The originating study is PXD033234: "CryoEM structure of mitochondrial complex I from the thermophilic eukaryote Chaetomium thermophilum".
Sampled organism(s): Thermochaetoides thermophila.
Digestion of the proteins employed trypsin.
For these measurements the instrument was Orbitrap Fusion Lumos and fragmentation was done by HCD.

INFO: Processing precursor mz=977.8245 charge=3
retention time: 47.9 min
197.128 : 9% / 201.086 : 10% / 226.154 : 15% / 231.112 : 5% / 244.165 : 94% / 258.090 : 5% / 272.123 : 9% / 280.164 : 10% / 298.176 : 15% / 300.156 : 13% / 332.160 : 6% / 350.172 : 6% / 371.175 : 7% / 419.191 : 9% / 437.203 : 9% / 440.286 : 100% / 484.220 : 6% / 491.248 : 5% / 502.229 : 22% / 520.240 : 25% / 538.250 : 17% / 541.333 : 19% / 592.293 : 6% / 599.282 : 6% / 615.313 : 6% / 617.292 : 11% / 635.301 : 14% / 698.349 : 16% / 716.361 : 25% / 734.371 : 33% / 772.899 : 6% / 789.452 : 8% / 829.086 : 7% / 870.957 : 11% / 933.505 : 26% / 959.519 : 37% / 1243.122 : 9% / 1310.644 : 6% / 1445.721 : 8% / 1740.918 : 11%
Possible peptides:
#1 EAVFPC[Carbamidomethyl]IC[Carbamidomethyl]TLPVVAENTEKNEELLR: good, 90%
Mods: carbamidomethylation on C6 and carbamidomethylation on C8
Monoisotopic mass: 2930.4518 Da
Matched intensity: 10%
Bond coverage: 6 of 24
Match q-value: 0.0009
Protein: Nonribosomal peptide synthase-like protein (CTHT_0021160, G0S8B6)
Residues: 2073-2097
Protein's organism: Chaetomium thermophilum
Assigned peaks:
mz,ion
1445.721,y12
772.899,y13++
1740.918,y15
870.957,y15++
1243.122,y21++
201.086,b2
300.156,b3